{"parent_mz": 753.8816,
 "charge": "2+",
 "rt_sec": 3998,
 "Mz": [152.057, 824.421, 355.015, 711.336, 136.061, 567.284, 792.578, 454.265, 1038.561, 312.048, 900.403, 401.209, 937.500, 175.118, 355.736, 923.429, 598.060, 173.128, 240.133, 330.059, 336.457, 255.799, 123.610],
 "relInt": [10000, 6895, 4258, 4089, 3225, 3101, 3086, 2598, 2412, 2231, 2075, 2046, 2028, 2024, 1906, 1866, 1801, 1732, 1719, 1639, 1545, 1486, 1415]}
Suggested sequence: DLKPDNILIT[Phospho]ER
Reliability: 90%
PTMs: phosphorylation on T10 | Formula: C62H108N17O24P | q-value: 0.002 | Organism: Homo sapiens | Neutral mass: 1505.749 Da
Ion assignments:
175.118	y1
711.336	y5
824.421	y6
454.265	b4

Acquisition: The specimen is from Homo sapiens. Recorded for this sample: material: cancer cell line. enzyme=trypsin. Note that the instrument was Q Exactive Plus.